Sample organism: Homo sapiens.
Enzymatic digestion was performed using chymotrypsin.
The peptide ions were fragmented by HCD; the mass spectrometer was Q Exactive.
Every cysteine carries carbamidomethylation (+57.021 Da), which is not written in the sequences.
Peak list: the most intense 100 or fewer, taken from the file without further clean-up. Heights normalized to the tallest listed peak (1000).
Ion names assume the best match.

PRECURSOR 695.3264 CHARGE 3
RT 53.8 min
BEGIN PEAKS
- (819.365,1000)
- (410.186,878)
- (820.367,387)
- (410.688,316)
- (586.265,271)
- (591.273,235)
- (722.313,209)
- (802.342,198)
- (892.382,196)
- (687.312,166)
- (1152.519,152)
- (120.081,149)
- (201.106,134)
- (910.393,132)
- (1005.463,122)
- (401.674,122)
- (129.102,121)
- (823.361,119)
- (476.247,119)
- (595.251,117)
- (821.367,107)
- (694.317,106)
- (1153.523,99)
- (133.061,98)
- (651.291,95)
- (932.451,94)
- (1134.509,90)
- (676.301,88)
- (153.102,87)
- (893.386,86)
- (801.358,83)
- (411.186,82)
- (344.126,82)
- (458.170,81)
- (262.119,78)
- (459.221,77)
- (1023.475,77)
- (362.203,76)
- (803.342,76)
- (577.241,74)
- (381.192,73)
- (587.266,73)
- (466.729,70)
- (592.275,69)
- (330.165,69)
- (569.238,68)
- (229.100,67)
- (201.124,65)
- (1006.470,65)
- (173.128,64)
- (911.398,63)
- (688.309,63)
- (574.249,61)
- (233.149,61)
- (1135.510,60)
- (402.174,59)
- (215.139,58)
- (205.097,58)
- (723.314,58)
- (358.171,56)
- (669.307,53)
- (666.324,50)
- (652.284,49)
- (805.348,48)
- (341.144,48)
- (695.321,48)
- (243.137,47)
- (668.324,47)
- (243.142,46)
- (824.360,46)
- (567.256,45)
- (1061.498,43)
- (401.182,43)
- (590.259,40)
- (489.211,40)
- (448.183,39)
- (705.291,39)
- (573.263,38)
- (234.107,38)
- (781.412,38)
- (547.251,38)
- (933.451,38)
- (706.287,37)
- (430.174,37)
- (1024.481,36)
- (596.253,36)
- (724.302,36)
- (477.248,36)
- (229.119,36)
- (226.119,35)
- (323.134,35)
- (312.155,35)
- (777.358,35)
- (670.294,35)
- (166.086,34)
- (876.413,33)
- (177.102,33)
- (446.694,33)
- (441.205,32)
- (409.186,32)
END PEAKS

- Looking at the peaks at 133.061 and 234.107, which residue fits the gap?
  Taking the difference yields 101.046, in agreement with threonine (T), residue mass 101.048.

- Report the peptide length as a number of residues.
  19 residues long.

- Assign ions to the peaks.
  y1 +N	133.061
y2 +T	234.107
y3 +K	362.203
y4 +N	476.247
y5 +D	591.273
y6 +M	722.313
y7 +P	819.365
y7^2	410.186
y8 +L	932.451
y8^2	466.729
y9 +E	1061.498
b2 +FG	205.097
b3 +G	262.119
b4 +F	409.186
b6 +GE	595.251
b8 +VE	823.361
b9 +S	910.393
b10 +I	1023.475
b11 +E	1152.519
y4-17	459.221
y5-18	573.263
y5-17	574.249
y6-17	705.291
y7-18	801.358
y7-17	802.342
y7-18^2	401.182
y7-17^2	401.674
y12-17^2	687.312
b6-18	577.241
b8-18	805.348
b9-18	892.382
b10-18	1005.463
b11-18	1134.509
a2	177.102
a4	381.192
a6	567.256
p^3	695.321
int SI-28	173.128
int PM-28	201.106
int SI	201.124
int PM	229.100
int EV	229.119
int ESI-18	312.155
int ESI	330.165
int PMD	344.126
int DNK	358.171
int PMDN	458.170
int MDNK	489.211
int PMDNK	586.265
imm F	120.081
y7-17^2 iso1	402.174
y7^2 iso1	410.688
y7^2 iso2	411.186
y4 iso1	477.248
int PMDNK iso1	587.266
y5 iso1	592.275
b6 iso1	596.253
y6 iso1	723.314
y7-17 iso1	803.342
y7 iso1	820.367
y7 iso2	821.367
b8 iso1	824.360
b9-18 iso1	893.386
b9 iso1	911.398
y8 iso1	933.451
b10-18 iso1	1006.470
b10 iso1	1024.481
b11-18 iso1	1135.510
b11 iso1	1153.523

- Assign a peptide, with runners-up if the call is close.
  FGGFGEVESIELPMDNKTN (secure)

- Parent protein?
  Heterogeneous nuclear ribonucleoprotein D0 (HNRNPD, Q14103), residues 202 to 220.

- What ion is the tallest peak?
  The peak at m/z 819.365 belongs to y7, i.e. the last 7 residues (PMDNKTN), charge 1+.